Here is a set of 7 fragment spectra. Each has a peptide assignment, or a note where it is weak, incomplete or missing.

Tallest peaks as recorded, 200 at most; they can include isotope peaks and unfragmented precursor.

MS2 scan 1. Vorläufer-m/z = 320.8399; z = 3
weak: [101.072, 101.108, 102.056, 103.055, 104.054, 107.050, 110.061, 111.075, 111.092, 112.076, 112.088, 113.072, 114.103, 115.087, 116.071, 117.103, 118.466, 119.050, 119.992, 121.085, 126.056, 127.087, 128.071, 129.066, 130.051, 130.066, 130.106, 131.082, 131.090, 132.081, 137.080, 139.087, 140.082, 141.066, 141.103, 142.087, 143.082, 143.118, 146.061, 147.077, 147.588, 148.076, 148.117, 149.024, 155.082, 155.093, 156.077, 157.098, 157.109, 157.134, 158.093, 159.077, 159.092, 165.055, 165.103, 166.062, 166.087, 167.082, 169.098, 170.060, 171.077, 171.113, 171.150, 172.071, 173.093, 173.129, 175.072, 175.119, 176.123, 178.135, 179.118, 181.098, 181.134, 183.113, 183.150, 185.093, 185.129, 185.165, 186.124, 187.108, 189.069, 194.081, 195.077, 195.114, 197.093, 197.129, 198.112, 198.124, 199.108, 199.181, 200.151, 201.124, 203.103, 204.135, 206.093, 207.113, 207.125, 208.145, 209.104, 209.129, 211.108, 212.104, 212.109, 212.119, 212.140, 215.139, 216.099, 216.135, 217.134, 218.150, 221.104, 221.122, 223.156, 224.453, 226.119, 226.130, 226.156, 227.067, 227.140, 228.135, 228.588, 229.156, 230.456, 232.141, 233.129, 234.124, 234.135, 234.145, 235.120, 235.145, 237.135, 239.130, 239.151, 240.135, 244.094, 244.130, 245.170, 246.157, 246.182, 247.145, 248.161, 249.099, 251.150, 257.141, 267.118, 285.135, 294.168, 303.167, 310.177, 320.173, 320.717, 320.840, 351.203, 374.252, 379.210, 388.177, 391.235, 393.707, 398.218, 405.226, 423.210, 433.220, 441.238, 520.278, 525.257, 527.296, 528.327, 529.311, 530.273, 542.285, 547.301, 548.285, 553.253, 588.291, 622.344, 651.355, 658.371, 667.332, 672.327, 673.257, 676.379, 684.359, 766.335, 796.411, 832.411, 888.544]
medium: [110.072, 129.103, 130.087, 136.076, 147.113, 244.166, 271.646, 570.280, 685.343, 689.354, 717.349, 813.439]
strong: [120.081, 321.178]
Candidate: FHREFPK
Match probability: 0.99
Fragment annotation:
101.108	immonium K
102.056	immonium E
110.072	immonium H
111.075	immonium H M+1
112.088	immonium R-NH3
120.081	immonium F
121.085	immonium F M+1
129.103	y1-H2O
130.087	y1-NH3
131.090	y1-NH3 M+1
147.113	y1
148.117	y1 M+1
212.119	b3-H2O^2+
221.122	b3^2+
226.130	y5^3+
226.156	y2-H2O
227.140	y2-NH3
244.166	y2
245.170	y2 M+1
257.141	a2
285.135	b2
294.168	int. HR
320.840	precursor^3+
391.235	y3
398.218	y6-H2O^2+
423.210	int. HRE
433.220	int. REF
441.238	b3
520.278	y4
530.273	int. REFP
542.285	a4
553.253	b4-NH3
570.280	b4
658.371	y5-H2O
676.379	y5
689.354	a5
717.349	b5
796.411	y6-NH3
813.439	y6

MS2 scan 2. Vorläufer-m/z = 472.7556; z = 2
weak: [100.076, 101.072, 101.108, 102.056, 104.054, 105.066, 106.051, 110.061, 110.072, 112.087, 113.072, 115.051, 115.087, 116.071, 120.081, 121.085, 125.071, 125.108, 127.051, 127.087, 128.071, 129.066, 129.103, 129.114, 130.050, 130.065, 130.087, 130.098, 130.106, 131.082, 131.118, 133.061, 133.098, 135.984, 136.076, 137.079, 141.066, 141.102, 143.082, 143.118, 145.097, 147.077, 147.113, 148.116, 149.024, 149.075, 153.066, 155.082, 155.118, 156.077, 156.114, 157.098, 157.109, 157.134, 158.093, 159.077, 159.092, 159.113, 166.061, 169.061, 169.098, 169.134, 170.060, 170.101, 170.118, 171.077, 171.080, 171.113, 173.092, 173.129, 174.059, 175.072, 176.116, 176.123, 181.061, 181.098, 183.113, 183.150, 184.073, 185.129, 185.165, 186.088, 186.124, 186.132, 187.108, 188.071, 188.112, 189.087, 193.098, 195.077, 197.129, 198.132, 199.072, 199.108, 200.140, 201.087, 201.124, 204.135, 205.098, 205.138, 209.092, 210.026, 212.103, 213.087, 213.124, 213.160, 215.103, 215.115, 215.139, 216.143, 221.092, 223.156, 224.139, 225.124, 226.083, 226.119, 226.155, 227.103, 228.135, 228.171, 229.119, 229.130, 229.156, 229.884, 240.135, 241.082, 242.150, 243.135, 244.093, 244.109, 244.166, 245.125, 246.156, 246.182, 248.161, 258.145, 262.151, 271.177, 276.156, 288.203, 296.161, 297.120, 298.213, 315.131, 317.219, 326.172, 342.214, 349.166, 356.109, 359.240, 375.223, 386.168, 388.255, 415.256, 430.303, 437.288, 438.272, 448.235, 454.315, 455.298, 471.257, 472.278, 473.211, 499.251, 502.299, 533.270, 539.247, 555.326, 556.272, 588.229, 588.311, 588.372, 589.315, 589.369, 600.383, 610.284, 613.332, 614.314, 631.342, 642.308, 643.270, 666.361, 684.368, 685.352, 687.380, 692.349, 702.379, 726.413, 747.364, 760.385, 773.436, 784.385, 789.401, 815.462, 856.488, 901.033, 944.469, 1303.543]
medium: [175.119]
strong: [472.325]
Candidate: EIAENALGK
Match probability: 0.99
Fragment annotation:
101.108	immonium K
102.056	a1
129.103	y1-H2O
130.087	y1-NH3
147.113	y1
148.116	y1 M+1
186.124	y2-H2O
187.108	y2-NH3
188.112	y2-NH3 M+1
204.135	y2
205.138	y2 M+1
215.139	a2
216.143	a2 M+1
225.124	b2-H2O
242.150	int. ALG
243.135	b2
296.161	b3-H2O
297.120	int. AEN-H2O
315.131	int. AEN
317.219	y3
386.168	int. AENA
388.255	y4
502.299	y5
539.247	b5-H2O
610.284	b6-H2O
613.332	y6-H2O
614.314	y6-NH3
631.342	y6
684.368	y7-H2O
685.352	y7-NH3
702.379	y7
815.462	y8

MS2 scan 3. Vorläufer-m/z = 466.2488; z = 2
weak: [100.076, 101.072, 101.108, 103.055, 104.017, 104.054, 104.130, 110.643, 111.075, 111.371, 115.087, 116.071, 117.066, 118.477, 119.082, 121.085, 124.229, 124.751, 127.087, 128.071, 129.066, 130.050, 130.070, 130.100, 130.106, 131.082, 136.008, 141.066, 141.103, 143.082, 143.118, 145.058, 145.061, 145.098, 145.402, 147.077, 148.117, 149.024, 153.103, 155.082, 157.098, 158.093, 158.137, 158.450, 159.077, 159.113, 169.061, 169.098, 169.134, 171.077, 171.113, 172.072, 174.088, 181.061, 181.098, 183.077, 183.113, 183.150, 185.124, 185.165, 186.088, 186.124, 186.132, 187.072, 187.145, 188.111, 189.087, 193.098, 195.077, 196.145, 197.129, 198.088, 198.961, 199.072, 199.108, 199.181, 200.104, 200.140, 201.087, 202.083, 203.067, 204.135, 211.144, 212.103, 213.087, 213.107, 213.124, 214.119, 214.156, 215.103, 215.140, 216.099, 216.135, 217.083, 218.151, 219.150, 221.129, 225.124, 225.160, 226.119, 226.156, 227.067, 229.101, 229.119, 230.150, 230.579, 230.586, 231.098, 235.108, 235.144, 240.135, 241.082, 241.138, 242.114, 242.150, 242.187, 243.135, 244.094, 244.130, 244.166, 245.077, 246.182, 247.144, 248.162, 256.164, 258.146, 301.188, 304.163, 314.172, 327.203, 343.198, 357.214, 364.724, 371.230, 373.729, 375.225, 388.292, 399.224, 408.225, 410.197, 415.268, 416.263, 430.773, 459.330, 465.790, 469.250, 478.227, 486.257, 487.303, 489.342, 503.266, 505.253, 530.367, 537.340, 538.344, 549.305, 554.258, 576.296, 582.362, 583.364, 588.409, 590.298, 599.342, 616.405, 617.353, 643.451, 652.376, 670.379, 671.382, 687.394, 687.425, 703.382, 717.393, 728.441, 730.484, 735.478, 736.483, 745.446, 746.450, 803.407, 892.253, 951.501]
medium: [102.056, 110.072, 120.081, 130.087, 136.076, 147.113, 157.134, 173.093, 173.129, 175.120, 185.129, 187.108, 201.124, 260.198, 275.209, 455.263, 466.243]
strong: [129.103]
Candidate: no peptide assigned

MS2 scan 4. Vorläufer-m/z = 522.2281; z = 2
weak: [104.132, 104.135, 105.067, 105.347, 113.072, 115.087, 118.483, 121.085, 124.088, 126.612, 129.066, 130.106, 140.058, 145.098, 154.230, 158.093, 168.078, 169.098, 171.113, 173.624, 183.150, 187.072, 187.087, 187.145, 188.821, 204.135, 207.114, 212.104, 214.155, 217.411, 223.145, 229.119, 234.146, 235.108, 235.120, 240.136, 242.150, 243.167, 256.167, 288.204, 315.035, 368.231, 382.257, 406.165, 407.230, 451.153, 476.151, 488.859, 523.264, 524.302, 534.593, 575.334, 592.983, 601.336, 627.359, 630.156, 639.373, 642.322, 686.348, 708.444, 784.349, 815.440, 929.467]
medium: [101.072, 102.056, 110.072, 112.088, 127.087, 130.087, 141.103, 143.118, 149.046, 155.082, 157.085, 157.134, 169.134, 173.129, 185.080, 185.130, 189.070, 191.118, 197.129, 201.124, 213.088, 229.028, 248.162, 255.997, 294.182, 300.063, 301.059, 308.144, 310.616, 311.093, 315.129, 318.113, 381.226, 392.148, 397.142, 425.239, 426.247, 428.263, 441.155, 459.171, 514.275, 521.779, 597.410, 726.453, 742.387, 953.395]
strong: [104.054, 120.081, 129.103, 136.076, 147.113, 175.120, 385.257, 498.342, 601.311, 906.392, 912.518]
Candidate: unidentified

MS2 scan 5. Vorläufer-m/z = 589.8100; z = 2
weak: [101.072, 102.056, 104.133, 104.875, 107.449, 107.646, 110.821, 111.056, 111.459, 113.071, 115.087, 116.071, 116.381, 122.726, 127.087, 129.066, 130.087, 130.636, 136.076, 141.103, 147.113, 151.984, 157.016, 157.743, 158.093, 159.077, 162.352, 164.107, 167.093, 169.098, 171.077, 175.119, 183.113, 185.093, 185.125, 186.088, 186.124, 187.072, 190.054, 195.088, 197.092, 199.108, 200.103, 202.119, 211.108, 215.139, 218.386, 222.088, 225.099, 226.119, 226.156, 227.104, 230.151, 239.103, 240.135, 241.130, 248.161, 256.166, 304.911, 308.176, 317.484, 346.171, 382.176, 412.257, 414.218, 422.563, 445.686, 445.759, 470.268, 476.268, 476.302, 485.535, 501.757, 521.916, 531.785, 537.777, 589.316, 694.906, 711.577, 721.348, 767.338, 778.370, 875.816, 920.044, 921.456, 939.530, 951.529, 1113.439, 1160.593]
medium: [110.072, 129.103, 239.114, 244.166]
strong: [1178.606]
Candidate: not identified

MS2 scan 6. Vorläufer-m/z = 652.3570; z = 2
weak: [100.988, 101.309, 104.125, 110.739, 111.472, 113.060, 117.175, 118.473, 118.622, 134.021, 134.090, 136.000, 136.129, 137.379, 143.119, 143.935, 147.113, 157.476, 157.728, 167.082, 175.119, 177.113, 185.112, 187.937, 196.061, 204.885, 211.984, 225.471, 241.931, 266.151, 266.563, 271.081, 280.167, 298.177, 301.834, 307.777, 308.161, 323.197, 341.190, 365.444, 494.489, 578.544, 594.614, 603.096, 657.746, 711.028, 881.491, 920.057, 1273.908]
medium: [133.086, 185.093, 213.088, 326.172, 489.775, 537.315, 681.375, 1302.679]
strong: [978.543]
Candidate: DPLPSLPYFVR
Match probability: 0.70
Fragment annotation:
175.119	y1
185.093	a2
213.088	b2
298.177	a3
308.161	b3-H2O
326.172	b3
341.190	y5^2+
489.775	y8^2+
537.315	y9-H2O^2+
681.375	y5
881.491	y7
978.543	y8

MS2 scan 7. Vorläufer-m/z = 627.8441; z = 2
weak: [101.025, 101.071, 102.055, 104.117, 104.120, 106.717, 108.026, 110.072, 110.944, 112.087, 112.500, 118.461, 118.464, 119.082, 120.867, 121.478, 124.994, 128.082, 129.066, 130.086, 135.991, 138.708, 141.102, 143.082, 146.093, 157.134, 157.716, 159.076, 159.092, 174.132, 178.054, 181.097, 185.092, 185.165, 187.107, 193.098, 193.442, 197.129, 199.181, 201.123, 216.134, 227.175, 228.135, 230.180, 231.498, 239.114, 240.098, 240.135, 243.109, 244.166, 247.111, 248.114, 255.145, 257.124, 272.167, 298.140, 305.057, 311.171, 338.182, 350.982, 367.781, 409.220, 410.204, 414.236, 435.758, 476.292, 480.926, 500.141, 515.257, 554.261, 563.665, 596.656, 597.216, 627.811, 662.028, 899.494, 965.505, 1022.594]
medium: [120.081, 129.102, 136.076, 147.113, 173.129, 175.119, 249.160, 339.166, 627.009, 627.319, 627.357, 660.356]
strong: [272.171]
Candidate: QQVASLIGADPR
Match probability: 0.75
Fragment annotation:
101.071	a1
112.087	immonium R-NH3
175.119	y1
239.114	b2-H2O
240.098	b2-NH3
255.145	y2-NH3
257.124	b2
272.171	y2
338.182	b3-H2O
339.166	b3-NH3
409.220	b4-H2O
410.204	b4-NH3
515.257	y5
899.494	y9
965.505	b10-H2O

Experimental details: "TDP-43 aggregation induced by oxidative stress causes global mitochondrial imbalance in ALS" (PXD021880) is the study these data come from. The specimen is from Mus musculus. The digesting enzyme was trypsin. Mass spectrometer: Q Exactive HF. Processing: isotope clusters collapsed and converted to charge 1; other peaks left as measured.